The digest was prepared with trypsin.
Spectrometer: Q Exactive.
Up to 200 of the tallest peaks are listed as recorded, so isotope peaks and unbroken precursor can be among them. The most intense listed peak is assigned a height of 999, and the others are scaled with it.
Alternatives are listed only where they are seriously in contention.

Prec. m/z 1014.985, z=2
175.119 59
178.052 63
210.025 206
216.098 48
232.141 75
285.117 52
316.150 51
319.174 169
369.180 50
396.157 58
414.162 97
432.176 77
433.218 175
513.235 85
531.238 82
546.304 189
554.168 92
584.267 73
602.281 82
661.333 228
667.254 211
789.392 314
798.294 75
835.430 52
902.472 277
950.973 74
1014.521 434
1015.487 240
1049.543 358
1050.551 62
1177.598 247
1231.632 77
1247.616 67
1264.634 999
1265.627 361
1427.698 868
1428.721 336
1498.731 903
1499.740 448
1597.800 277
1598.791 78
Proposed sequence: GASSEVAYSQFLQDLNSGR
Estimated confidence: 0.99
Mods: none | Formula: C86H133N25O32 | Theoretical neutral mass: 2027.9548 Da | Share of listed intensity explained: 78% | Bond coverage: 16 of 18 | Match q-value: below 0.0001 | Order not fixed by the main ion series: G1-A2, S4-E5
Fragment ions: 175.119 = y1, 216.098 = b3, 232.141 = y2, 285.117 = b4-H2O, 316.150 = int SEV, 319.174 = y3, 414.162 = b5-H2O, 432.176 = b5, 433.218 = y4, 513.235 = b6-H2O, 531.238 = b6, 546.304 = y5, 584.267 = b7-H2O, 602.281 = b7, 661.333 = y6, 789.392 = y7, 902.472 = y8, 950.973 = y17++, 1049.543 = y9, 1050.551 = y9 13C, 1177.598 = y10, 1247.616 = y11-NH3, 1264.634 = y11, 1265.627 = y11 13C, 1427.698 = y12, 1498.731 = y13, 1499.740 = y13 13C, 1597.800 = y14, 1598.791 = y14 13C